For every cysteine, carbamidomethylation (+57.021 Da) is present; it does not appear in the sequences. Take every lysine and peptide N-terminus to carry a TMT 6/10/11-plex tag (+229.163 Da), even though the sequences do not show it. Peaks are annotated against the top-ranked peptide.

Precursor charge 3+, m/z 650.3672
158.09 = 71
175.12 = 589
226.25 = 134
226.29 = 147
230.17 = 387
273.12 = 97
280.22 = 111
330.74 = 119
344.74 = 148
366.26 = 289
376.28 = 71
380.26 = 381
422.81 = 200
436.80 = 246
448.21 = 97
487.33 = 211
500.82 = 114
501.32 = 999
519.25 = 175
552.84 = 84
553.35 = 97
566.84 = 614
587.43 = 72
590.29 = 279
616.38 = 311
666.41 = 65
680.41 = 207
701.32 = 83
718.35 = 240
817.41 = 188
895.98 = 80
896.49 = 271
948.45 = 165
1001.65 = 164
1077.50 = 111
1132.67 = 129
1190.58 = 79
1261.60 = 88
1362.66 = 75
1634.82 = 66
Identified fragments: [(175.12, "y1 +R"), (448.21, "y4 +GTD"), (519.25, "y5 +A"), (590.29, "y6 +A"), (718.35, "y7 +Q"), (817.41, "y8 +V"), (948.45, "y9 +M"), (1077.50, "y10 +E"), (1190.58, "y11 +L"), (1261.60, "y12 +A"), (1362.66, "y13 +T"), (587.43, "b1 +K"), (344.74, "b2++ +T"), (380.26, "b3++ +A"), (436.80, "b4++ +L"), (1001.65, "b5 +E"), (501.32, "b5++"), (1132.67, "b6 +M"), (566.84, "b6++"), (616.38, "b7++ +V"), (680.41, "b8++ +Q"), (158.09, "y1-NH3"), (273.12, "y2-NH3"), (701.32, "y7-NH3"), (230.17, "whole tag")]
Peptide candidates:
1) KTALEMVQAAGTDR | 0.99
Matched intensity: 74%
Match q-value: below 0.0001
Taxon: Homo sapiens

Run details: The sample material stems from Homo sapiens. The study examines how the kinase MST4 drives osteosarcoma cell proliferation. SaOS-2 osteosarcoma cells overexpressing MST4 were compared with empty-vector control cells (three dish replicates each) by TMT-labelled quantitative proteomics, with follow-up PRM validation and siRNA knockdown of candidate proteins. The sample: strain: SaOS-2; material: osteosarcoma cells; tmt mix: MST4 overexpression and empty vector control, three replicates each. The peptides come from proteins digested with trypsin. Spectra were acquired by HCD fragmentation; the instrument was Orbitrap Fusion.